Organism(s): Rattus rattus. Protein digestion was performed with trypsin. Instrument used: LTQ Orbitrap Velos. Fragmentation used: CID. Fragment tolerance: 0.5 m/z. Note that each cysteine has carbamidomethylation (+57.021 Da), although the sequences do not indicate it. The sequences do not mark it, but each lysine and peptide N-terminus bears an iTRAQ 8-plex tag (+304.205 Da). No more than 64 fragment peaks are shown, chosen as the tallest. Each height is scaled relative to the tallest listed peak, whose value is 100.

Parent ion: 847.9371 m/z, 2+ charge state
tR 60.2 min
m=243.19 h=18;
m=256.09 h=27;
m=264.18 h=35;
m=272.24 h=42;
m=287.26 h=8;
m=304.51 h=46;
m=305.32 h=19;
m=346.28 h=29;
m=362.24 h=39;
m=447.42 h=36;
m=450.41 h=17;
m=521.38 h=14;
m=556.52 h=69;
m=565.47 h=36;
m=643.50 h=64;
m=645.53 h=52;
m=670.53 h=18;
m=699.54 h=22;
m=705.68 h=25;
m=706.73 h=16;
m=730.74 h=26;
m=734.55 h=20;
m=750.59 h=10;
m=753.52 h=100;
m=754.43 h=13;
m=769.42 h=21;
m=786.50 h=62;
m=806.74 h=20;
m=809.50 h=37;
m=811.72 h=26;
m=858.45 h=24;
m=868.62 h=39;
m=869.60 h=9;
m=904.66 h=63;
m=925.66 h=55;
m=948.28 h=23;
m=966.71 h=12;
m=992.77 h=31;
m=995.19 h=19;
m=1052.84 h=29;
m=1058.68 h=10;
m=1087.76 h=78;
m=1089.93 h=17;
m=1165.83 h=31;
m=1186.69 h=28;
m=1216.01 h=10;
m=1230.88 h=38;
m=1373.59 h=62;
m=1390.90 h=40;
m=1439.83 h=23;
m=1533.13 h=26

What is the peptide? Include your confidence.
GIYDDAISSFFR 98%

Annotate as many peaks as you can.
| m/z | ion |
|---|---|
| 556.52 | y4 |
| 643.50 | y5 |
| 362.24 | b1 |
| 753.52 | b4 |
| 868.62 | b5 |
| 1052.84 | b7 |
| 447.42 | a2 |
| 754.43 | b4 isotope |
| 869.60 | b5 isotope |

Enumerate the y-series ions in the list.
y4 and y5.

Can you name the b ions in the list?
b1, b4, b5 and b7.